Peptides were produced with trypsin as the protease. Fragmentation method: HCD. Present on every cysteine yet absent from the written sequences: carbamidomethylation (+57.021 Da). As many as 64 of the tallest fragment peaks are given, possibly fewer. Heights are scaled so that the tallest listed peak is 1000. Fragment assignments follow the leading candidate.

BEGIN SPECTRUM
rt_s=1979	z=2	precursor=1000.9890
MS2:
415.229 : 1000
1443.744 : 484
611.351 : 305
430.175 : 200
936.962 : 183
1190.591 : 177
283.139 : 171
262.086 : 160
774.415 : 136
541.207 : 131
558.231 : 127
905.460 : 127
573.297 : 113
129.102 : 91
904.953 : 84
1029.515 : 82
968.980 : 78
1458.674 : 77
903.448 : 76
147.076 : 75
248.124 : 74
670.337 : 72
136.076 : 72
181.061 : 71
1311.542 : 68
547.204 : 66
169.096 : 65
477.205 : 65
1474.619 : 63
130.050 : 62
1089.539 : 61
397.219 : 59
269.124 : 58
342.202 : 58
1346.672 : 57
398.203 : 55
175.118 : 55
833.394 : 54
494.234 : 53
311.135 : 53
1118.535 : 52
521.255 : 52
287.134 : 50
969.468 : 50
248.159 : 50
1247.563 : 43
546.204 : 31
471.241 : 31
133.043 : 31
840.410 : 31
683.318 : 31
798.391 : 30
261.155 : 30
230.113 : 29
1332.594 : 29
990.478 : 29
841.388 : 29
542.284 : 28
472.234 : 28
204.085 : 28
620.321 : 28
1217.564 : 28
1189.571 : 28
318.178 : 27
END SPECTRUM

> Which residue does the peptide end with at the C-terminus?
That is lysine (K).

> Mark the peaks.
y2 +NK: 261.155
y3 +G: 318.178
y4 +P: 415.229
y6 +PV: 611.351
y7 +Y: 774.415
y8 +E: 903.448
y10 +SV: 1089.539
y11 +T: 1190.591
y13 +GV: 1346.672
y14 +P: 1443.744
y18^2: 936.962
b6: 558.231
y1-H2O: 129.102
y4-H2O: 397.219
y4-NH3: 398.203
b6-CH4SO: 494.234
b6-NH3: 541.207
internal-AP: 169.096
internal-NM[Oxidation]: 262.086
internal-PGN: 269.124
internal-PAN: 283.139
internal-PANM[Oxidation]: 430.175
imm. Y: 136.076

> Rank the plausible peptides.
GAPANM[Oxidation]PGVTSVEYPVPGNK
Match confidence: 0.99

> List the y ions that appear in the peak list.
y2, y3, y4, y6, y7, y8, y10, y11, y13, y14 and y18.